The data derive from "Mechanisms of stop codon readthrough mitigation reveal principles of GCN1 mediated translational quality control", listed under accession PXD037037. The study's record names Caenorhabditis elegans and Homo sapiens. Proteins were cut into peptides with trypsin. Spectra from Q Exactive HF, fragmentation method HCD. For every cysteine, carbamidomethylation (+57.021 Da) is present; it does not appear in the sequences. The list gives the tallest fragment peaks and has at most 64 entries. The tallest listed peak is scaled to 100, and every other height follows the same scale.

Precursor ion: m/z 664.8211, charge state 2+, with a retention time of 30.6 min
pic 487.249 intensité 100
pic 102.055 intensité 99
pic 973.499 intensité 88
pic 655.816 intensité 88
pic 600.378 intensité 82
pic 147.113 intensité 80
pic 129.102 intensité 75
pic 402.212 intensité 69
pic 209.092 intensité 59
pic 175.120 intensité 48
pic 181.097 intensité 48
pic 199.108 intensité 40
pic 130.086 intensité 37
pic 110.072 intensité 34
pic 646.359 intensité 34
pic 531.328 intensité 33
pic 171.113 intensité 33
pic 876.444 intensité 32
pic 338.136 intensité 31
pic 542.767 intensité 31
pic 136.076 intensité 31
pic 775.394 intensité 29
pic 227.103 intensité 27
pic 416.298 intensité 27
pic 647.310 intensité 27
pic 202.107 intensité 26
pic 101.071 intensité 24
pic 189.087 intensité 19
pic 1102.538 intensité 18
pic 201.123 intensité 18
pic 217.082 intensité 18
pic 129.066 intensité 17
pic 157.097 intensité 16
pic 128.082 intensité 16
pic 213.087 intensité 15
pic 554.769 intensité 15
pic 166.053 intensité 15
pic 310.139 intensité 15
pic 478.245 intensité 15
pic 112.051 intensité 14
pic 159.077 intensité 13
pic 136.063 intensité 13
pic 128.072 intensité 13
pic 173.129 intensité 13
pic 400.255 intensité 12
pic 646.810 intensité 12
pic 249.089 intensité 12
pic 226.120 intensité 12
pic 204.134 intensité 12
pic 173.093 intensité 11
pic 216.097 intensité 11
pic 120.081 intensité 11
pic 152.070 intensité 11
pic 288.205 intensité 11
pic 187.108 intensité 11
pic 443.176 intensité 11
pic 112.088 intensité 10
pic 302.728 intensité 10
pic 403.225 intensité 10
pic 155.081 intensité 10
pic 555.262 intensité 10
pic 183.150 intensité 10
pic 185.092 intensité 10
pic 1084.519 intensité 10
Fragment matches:
102.055 a1
112.088 imm R-NH3
129.102 y1-H2O
130.086 y1-NH3
147.113 y1
199.108 a2
209.092 b2-H2O
227.103 b2
338.136 b3-H2O
416.298 y3
443.176 internal-PTED
478.245 y8-H2O^2+
487.249 y8^2+
531.328 y4
542.767 y9-H2O^2+
655.816 p-H2O^2+
775.394 y6
876.444 y7
973.499 y8
1084.519 y9-H2O
1102.538 y9
Best match: EPEPTEDDRIK (confidence 99%)
Calculated mass: 1327.6256 Da | Intensity explained: 52% | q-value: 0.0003 | Source protein: K Homology domain-containing protein (ascc-1, A9Z1L6) | Position in protein: 84-94 | Order not fixed by the main ion series: E1-P2, E6-D7, R9-I10